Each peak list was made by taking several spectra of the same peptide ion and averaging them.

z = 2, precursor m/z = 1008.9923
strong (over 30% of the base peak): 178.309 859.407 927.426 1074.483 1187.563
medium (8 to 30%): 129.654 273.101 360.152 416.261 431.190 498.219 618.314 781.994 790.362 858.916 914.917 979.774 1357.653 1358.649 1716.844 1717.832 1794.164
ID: TAQPFDAVIFHGDSDQLR, fairly confident, 90%
Molecular formula: C89H133N25O29; Theoretical neutral mass: 2015.9701 Da; Explained intensity: 66%; Protein: Bifunctional protein PutA (putA, P09546); Taxon: Escherichia coli; Order taken from the database: T1-Q3, P4-D6, A7-V8, G12-D13, S14-D15, Q16-R18
Assigned peaks: 1074.483 -> y9, 1187.563 -> y10, 859.407 -> y15^2+i, 927.426 -> y8, 1717.832 -> y15+i, 431.190 -> internal PFDA, 618.314 -> y5, 360.152 -> internal PFD, 858.916 -> y15^2, 1358.649 -> y12+i, 1716.844 -> y15, 790.362 -> y7, 416.261 -> y3, 1357.653 -> y12

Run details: Species of origin: Escherichia coli. Spectra were acquired by HCD fragmentation.